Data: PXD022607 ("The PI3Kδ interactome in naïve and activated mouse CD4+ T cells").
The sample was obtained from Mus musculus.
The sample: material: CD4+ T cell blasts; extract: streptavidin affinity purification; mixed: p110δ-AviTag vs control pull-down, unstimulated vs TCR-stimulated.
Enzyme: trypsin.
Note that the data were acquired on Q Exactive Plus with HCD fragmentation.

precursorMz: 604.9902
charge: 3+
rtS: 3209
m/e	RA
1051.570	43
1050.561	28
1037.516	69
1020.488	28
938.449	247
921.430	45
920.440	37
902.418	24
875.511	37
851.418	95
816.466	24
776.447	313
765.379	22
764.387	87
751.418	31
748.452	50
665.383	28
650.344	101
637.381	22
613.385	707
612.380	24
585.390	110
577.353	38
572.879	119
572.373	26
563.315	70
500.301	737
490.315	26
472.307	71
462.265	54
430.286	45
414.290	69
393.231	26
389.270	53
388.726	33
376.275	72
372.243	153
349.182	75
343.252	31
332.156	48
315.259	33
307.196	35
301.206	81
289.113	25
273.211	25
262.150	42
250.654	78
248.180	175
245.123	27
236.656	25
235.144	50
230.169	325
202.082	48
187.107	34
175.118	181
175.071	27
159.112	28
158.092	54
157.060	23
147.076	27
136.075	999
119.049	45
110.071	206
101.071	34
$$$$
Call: [+229.1629]-AAQLYVSSNSTLSSR
Confidence: confident, 99%
Modified residues: a TMT 6/10/11-plex tag on the N-terminus | Elemental formula: C74[13C]4H130N21[15N]O27 | Bond coverage: 14 of 14 | Source protein: G patch domain-containing protein 1 (Gpatch1, Q9DBM1) | Protein's organism: Mus musculus
Annotated peaks: 175.118 = y1, 262.150 = y2, 349.182 = y3, 462.265 = y4, 563.315 = y5, 650.344 = y6, 764.387 = y7, 851.418 = y8, 938.449 = y9, 1037.516 = y10, 301.206 = b1, 372.243 = b2, 500.301 = b3, 613.385 = b4, 776.447 = b5, 875.511 = b6, 158.092 = y1-NH3, 245.123 = y2-NH3, 332.156 = y3-NH3, 920.440 = y9-H2O, 921.430 = y9-NH3, 1020.488 = y10-NH3, 273.211 = a1, 472.307 = a3, 585.390 = a4, 748.452 = a5, 147.076 = int(SS-CO), 157.060 = int(SS-H2O), 159.112 = int(VS-CO), 175.071 = int(SS), 187.107 = int(VS), 202.082 = int(SN), 289.113 = int(SSN), 101.071 = immonium Q, 136.075 = immonium Y, 230.169 = intact tag